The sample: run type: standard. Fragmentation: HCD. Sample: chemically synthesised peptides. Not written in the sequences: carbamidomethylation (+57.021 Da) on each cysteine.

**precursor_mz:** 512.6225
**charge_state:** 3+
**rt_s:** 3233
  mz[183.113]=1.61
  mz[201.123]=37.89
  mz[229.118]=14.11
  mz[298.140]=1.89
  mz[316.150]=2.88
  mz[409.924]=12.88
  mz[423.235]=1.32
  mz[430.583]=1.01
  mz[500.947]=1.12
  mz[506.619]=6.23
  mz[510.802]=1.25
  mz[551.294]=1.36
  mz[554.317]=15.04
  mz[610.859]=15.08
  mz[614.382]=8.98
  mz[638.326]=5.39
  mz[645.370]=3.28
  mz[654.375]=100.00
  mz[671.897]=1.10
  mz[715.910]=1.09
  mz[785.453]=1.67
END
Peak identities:
ion	m/z
y_3 +TFR	423.235
y_4 +Q	551.294
y_5 +S	638.326
y_8^2+ +RLL	510.802
y_9^2+ +S	554.317
y_10^2+ +I	610.859
y_11^2+ +S	654.375
b_2 +DL	229.118
b_3 +S	316.150
b_7	785.453
y_11-18^2+	645.370
b_3-18	298.140
a_2	201.123
prec-18^3+	506.619
Call: DLSISRLLSQTFR 99%
Theoretical neutral mass: 1534.8467 Da
Precursor error: -0.7 ppm
Bonds covered: 8 of 12